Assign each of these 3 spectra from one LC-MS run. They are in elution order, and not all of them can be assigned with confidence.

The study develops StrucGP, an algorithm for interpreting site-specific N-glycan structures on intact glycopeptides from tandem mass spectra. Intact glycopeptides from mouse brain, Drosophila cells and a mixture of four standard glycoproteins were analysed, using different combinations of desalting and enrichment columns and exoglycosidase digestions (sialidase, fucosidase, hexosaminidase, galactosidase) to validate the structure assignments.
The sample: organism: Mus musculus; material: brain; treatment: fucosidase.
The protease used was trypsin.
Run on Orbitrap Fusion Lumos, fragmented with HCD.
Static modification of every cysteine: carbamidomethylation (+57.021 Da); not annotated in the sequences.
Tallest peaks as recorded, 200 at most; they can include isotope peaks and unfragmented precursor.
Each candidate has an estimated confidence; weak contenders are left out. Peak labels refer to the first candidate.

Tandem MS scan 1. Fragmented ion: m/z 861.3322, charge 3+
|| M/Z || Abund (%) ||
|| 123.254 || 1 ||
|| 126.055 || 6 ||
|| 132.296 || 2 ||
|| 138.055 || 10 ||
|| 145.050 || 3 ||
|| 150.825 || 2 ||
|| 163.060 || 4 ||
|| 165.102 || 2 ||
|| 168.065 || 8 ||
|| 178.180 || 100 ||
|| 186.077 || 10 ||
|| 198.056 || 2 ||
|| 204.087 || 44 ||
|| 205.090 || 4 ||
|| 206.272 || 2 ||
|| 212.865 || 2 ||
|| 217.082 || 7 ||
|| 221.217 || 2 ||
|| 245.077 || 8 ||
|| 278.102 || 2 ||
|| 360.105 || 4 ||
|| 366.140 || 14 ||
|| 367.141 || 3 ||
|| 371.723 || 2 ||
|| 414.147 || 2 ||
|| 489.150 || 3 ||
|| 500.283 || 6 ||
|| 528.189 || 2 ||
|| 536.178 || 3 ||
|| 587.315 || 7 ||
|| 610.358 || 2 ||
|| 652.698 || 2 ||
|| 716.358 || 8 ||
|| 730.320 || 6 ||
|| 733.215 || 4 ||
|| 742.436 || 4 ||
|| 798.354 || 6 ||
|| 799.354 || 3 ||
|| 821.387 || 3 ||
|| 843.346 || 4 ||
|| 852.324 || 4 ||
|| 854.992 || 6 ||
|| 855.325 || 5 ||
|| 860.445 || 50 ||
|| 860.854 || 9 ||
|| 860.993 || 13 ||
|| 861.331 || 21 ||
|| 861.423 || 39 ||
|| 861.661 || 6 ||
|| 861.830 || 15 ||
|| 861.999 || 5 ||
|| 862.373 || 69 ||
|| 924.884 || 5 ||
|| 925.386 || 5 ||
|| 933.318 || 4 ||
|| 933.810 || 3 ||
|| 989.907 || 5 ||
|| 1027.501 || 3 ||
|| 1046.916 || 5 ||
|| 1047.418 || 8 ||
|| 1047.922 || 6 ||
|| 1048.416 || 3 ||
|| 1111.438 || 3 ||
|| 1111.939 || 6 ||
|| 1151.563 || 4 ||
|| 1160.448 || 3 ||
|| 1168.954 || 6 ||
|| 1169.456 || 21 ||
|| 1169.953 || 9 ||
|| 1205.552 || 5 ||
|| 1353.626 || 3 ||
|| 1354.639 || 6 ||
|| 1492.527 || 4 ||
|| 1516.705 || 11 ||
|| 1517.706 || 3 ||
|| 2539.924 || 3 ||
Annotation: nothing assigned
Assignment: none found

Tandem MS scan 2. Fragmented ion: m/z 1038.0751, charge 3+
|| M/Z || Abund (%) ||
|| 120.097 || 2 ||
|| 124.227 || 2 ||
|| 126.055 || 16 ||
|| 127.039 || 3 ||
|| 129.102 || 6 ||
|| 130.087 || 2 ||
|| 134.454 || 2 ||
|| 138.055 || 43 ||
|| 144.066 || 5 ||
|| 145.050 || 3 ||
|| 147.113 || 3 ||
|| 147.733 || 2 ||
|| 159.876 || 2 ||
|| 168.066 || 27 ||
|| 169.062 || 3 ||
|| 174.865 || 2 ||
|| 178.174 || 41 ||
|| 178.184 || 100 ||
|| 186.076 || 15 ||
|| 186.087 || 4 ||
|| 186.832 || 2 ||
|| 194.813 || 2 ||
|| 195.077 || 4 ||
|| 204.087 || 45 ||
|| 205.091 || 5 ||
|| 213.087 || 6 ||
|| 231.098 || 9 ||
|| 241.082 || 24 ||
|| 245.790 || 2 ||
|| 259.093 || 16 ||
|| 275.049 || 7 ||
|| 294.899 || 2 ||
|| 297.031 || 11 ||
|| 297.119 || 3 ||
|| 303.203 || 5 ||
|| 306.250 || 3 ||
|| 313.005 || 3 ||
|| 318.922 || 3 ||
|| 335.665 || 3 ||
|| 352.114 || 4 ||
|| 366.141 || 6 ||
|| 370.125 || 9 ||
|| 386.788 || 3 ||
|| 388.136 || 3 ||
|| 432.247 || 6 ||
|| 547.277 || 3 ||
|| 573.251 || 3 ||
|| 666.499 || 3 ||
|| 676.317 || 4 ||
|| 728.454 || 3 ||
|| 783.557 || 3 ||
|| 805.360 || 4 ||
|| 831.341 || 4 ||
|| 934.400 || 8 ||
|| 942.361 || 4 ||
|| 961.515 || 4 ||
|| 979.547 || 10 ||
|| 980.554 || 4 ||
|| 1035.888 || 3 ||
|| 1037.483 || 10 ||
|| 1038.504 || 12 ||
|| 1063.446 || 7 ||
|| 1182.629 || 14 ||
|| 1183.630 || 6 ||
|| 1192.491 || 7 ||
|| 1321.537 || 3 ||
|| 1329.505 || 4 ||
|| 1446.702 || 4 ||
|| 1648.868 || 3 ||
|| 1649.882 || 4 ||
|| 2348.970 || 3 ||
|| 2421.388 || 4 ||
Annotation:
* 147.113 = y1
* 303.203 = y3
* 432.247 = y4
* 547.277 = y5
* 676.317 = y6
* 805.360 = y7
* 934.400 = y8
* 1063.446 = y9
* 1192.491 = y10
* 1321.537 = y11
* 259.093 = b2
* 388.136 = b3
* 129.102 = y1-18
* 130.087 = y1-17
* 241.082 = b2-18
* 370.125 = b3-18
* 1329.505 = b11-18
* 231.098 = a2
Assignment: EEEEEGEKEEEEEGQEEEEEEDEGVK as its M+1 isotope [high]
Mods: none
Molecular formula: C122H183N29O66

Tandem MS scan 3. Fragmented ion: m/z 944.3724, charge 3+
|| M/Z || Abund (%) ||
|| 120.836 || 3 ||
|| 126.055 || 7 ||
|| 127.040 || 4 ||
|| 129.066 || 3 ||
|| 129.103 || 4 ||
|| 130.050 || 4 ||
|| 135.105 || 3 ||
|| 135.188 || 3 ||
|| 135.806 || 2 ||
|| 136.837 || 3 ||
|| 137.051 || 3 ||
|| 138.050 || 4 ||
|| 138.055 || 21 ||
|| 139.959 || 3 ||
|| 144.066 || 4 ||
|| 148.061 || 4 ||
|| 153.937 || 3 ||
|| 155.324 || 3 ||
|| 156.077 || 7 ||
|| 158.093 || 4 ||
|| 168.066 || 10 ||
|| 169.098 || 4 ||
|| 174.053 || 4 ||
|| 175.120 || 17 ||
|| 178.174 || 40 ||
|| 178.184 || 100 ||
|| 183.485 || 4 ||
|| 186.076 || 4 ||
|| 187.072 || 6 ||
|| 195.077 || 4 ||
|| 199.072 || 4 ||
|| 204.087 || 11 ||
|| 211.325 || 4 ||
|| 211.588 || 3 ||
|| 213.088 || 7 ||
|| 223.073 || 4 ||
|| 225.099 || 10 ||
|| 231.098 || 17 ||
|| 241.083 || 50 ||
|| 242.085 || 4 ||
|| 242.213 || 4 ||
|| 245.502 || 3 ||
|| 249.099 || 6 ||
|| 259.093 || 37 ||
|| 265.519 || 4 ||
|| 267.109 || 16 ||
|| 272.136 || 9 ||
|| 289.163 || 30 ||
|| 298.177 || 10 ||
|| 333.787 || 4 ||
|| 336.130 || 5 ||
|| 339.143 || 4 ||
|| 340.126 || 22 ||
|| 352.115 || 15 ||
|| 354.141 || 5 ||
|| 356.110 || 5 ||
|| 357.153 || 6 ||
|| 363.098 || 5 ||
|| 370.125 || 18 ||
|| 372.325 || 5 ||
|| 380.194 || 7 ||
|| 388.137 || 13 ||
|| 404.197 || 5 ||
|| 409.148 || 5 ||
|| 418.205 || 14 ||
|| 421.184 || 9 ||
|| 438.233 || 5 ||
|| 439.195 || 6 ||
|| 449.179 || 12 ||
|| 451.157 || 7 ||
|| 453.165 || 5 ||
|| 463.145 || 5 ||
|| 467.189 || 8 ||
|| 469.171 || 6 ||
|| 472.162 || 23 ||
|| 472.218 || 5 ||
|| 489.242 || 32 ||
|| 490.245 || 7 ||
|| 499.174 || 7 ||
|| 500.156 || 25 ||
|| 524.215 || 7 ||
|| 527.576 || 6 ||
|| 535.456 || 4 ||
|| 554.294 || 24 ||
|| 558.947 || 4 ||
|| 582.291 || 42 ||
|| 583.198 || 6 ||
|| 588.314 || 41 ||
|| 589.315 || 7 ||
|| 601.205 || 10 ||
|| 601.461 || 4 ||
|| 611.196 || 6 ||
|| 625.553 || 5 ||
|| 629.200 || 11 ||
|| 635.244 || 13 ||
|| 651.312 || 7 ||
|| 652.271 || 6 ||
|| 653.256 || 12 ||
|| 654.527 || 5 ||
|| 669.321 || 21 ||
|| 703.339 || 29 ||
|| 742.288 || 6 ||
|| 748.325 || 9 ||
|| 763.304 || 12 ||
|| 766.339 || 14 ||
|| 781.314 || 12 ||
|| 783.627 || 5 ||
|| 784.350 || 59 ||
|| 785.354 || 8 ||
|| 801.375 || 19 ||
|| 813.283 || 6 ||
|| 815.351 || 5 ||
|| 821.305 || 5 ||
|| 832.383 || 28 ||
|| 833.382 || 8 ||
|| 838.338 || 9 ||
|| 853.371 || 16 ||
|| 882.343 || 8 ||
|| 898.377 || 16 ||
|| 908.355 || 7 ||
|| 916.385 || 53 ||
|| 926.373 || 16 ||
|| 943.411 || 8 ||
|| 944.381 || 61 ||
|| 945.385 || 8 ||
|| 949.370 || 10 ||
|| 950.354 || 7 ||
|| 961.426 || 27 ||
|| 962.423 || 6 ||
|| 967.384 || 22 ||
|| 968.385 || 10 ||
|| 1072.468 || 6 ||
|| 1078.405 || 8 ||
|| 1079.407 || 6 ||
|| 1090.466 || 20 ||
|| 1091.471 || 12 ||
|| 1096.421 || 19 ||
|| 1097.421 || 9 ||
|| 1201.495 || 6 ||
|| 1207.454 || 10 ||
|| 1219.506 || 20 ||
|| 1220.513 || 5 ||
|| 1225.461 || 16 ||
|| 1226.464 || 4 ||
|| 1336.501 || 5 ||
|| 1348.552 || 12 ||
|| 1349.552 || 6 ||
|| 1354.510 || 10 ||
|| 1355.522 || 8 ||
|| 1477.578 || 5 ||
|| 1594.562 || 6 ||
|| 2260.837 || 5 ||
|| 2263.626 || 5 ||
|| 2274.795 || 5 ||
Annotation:
* 175.120 = y1
* 289.163 = y2
* 418.205 = y3
* 489.242 = y4
* 588.314 = y5
* 703.339 = y6
* 832.383 = y7
* 961.426 = y8
* 1090.466 = y9
* 1219.506 = y10
* 1348.552 = y11
* 259.093 = b2
* 467.189 = b4
* 524.215 = b5
* 653.256 = b6
* 781.314 = b7
* 838.338 = b8
* 967.384 = b9
* 1096.421 = b10
* 1225.461 = b11
* 1354.510 = b12
* 742.288 = b13^2
* 1207.454 = b21^2
* 158.093 = y1-17
* 272.136 = y2-17
* 472.218 = y4-17
* 815.351 = y7-17
* 1072.468 = y9-18
* 1201.495 = y10-18
* 241.083 = b2-18
* 449.179 = b4-18
* 635.244 = b6-18
* 763.304 = b7-18
* 821.305 = b8-17
* 949.370 = b9-18
* 950.354 = b9-17
* 1078.405 = b10-18
* 1336.501 = b12-18
* 231.098 = a2
* 439.195 = a4
* 187.072 = internal GE
* 370.125 = internal EEE-18
* 388.137 = internal EEE
* 242.085 = b2-18+i
* 490.245 = y4+i
* 589.315 = y5+i
* 833.382 = y7+i
* 962.423 = y8+i
* 968.385 = b9+i
* 1079.407 = b10-18+i
* 1091.471 = y9+i
* 1097.421 = b10+i
* 1220.513 = y10+i
* 1226.464 = b11+i
* 1349.552 = y11+i
* 1355.522 = b12+i
Assignment: EEAHGEQGEEEEEEEEEEDVAENR [very high]
Mods: none
Molecular formula: C110H163N31O57
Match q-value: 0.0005